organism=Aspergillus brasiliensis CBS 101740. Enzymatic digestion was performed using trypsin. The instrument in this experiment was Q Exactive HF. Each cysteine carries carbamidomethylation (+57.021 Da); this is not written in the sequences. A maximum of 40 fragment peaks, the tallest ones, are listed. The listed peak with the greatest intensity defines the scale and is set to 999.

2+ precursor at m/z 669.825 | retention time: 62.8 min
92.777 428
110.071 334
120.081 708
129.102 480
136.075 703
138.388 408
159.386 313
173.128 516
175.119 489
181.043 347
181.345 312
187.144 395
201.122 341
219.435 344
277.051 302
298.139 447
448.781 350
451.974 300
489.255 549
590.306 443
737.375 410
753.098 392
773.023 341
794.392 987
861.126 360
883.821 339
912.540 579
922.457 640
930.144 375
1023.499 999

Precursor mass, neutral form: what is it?
Taking the proton mass 1.00728 off the m/z and then multiplying by 2 gives 1337.635 Da.

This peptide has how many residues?
The peptide has 12 residues.

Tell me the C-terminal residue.
Arginine, written R.

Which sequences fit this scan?
DSITQGFTWGAR
Probability correct: 99%

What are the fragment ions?
120.081 = F immonium, 173.128 = internal-SI-CO, 175.119 = y1, 201.122 = internal-SI, 298.139 = b3-H2O, 489.255 = y4, 590.306 = y5, 737.375 = y6, 794.392 = y7, 922.457 = y8, 1023.499 = y9

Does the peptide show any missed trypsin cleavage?
There are none.